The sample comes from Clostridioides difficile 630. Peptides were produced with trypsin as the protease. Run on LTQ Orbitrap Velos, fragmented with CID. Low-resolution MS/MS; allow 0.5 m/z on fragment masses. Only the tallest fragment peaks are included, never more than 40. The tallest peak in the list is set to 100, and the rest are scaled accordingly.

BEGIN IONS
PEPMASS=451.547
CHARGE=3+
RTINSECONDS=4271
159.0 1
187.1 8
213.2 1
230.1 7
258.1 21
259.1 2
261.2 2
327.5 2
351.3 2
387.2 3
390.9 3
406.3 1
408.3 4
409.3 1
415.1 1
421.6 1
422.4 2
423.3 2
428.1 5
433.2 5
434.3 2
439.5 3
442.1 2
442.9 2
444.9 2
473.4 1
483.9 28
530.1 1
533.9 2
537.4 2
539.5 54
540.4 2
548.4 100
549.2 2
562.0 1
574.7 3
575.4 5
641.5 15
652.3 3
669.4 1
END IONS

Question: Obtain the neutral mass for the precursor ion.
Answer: Neutral mass: 1351.619 Da; formula: (m/z − 1.00728) × 3.

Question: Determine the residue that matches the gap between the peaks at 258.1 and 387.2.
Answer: Gap of 129.1 observed, consistent with residue mass 129.0 for glutamate (E).

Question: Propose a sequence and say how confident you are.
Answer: AWEWKDEFGGK
Estimated confidence: 99%

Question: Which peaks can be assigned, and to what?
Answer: 408.3 is y4 | 652.3 is y6 | 390.9 is y7²⁺ | 483.9 is y8²⁺ | 548.4 is y9²⁺ | 641.5 is y10²⁺ | 258.1 is b2 | 387.2 is b3 | 575.4 is b9²⁺ | 187.1 is y2-NH3 | 539.5 is y9-H2O²⁺ | 230.1 is a2 | 409.3 is y4 iso1